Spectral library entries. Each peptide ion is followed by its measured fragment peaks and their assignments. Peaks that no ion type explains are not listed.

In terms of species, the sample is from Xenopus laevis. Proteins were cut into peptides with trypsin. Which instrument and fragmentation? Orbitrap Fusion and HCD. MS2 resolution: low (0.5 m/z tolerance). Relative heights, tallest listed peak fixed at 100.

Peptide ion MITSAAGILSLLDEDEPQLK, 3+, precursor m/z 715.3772
485.3=100 = y4
973.4=85 = y8
217.1=69 = a2
1086.7=68 = y9
245.3=61 = b2
129.2=55 = y1-H2O
614.0=51 = y5
464.5=43 = b10-H2O++
486.2=36 = y4 isotope
729.4=32 = y6
745.3=30 = b8
830.4=27 = b16++
227.1=27 = b2-H2O
974.4=27 = y8 isotope
956.5=26 = y8-NH3
1069.5=22 = y9-NH3
243.4=22 = y4++
632.3=21 = b7
388.2=17 = y3
1068.5=16 = y9-H2O
1286.6=14 = y11 or b13
1171.6=13 = b12
1399.8=11 = y12
1400.9=6 = y12 isotope
Confidence: confident

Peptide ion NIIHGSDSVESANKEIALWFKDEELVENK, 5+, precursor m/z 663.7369
129.0=100 = y1-H2O
159.1=56 = imm(W)
200.1=47 = a2
939.9=44 = b18++
719.0=43 = y11++
791.4=43 = b15++
261.1=38 = y2
775.4=32 = y12++
824.2=31 = b8
373.2=31 = y3-NH3
1103.6=29 = y9
372.1=24 = y3-H2O
244.0=24 = y2-NH3
390.2=24 = y3
975.5=21 = y8
552.3=21 = y9++
489.3=19 = y4
932.2=19 = y15++
923.5=19 = b9
602.3=18 = y5
1104.5=17 = y9 isotope
478.3=14 = b4
1052.3=11 = b10
1170.7=10 = b21++
1132.2=8 = y19++
1250.6=8 = y10
1289.5=6 = y22++
1324.6=5 = b13
1436.7=3 = y11
1437.8=3 = y11 isotope
Confidence: confident

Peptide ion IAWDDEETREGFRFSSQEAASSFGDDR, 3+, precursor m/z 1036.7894
1410.5=100 = b25++
290.1=58 = y2
1468.1=46 = b26++
875.2=41 = y23+++
837.0=39 = y22+++
1030.9=29 = prec-H2O+++
175.2=25 = y1
750.7=16 = y20+++
964.3=12 = b16++
1125.6=10 = y20++
913.8=10 = y24+++
932.7=9 = y17++
925.3=9 = y9
159.1=8 = imm(W)
907.2=8 = y9-H2O
1227.5=8 = b10-H2O
1116.5=7 = b9
1206.9=7 = b21++
185.3=7 = b2
1245.5=7 = b10
1352.9=5 = b24++
783.3=5 = y7
Confidence: confident

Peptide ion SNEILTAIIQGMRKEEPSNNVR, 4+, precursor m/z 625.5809
829.6=100 = y14++
972.2=83 = y17++
921.7=58 = y16++
773.0=57 = y13++
686.3=52 = y6
886.1=41 = y15++
202.0=38 = b2
648.5=38 = y17+++
709.0=35 = y12++
331.1=34 = b3
157.1=30 = y1-H2O
185.1=29 = b2-NH3
1028.8=20 = y18++
705.5=16 = b13-H2O++
314.0=15 = b3-NH3
553.5=14 = y14+++
680.4=12 = y11++
687.2=12 = y6 isotope
175.1=12 = y1
343.9=11 = y6++
614.7=11 = y16+++ or y10++
427.1=8 = b4-NH3
444.3=7 = b4
1113.7=3 = b20++
Confidence: confident

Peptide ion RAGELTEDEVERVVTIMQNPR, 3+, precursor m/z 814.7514
786.1=100 = y13++
1144.1=76 = y20++
1086.2=49 = b19++
721.7=47 = y12++
872.3=46 = b8
607.4=32 = y10++
693.7=28 = b12++
255.2=26 = y2-NH3 or b5-H2O++
758.3=25 = y6
958.6=23 = y8 or y16++
1015.2=22 = y17++
1029.3=22 = b18++
965.1=20 = b17++
272.2=17 = y2
757.4=16 = b7
157.2=12 = y1-H2O
369.2=11 = y3-NH3
1108.4=10 = y19++
514.1=10 = y4
1229.6=9 = b11
414.2=9 = b4
129.1=9 = a1
550.9=7 = b10++
1230.5=7 = b11 isotope
1100.6=7 = b10
175.2=7 = y1
386.2=5 = y3
415.2=3 = b4 isotope
1385.8=3 = b12
Confidence: confident